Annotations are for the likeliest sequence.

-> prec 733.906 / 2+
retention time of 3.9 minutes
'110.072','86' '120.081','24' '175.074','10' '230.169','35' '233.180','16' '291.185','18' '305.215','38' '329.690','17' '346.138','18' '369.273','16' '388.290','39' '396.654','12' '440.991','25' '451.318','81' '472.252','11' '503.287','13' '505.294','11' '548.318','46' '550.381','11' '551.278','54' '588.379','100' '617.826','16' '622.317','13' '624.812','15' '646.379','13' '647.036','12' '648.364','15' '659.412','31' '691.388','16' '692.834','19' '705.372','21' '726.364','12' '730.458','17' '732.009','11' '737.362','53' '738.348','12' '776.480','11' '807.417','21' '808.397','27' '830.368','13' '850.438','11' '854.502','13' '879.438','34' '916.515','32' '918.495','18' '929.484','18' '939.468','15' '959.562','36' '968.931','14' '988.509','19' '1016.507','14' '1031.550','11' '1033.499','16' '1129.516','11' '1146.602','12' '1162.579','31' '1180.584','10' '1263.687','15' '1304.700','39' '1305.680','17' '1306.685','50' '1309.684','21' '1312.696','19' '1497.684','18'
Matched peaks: 110.072 immonium H, 305.215 tag ion, 451.318 y1, 551.278 b2, 588.379 y2, 659.412 y3, 730.458 y4, 737.362 b3, 808.397 b4, 879.438 b5, 916.515 y5, 1016.507 b6, 1031.550 y6
Peptide: (+304.21)-MDWAAHK(+304.21), probability 0.99
Mods: a TMTpro tag on the N-terminus and a TMTpro tag on K7 | Monoisotopic mass: 1465.7997 Da | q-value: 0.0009 | Protein: Protein NDRG2 (NDRG2, Q9UN36) | Taxon: Homo sapiens

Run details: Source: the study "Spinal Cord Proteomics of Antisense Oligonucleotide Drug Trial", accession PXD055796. The sample under study is from Homo sapiens. Experimental condition: run type: fraction series; material: spinal cord tissue; extract: high-pH reversed-phase peptide fraction; fraction: 06. Protease used: trypsin. Note that the data were acquired on Orbitrap Astral with HCD fragmentation.